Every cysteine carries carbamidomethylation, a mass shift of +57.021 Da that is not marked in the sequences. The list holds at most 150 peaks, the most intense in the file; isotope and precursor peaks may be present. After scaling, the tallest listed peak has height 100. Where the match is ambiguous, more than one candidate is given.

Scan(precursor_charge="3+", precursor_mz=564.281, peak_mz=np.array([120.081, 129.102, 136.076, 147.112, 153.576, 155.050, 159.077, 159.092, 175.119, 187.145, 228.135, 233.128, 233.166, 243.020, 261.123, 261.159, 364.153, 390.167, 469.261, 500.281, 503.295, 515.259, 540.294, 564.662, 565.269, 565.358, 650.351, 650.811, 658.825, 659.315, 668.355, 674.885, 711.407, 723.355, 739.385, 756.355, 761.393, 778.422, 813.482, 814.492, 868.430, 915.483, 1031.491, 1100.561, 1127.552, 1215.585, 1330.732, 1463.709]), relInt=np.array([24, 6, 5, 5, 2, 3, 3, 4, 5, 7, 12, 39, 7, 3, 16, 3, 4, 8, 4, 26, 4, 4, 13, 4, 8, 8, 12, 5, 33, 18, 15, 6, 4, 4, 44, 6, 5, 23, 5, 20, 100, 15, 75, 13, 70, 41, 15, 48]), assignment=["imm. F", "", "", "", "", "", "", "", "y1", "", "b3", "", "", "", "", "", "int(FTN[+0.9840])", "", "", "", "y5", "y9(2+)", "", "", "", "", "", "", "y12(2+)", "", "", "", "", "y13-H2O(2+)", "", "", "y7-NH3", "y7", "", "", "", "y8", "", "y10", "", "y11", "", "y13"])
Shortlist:
- GGIFTN[+0.9840]ANHQFGAVTR 98%
Elemental formula: C74H111N23O23
Calculated mass: 1689.8223 Da
Intensity explained: 29%
Cleavages seen: 9 of 15
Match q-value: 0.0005
Order taken from the database: G1-I3, Q10-F11, G12-T15

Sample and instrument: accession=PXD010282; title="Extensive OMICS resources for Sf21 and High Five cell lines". The study's record names Spodoptera frugiperda and Trichoplusia ni. The peptides result from digestion with trypsin. Multiply charged fragments may be listed at their singly charged m/z, since the data were charge-deconvoluted.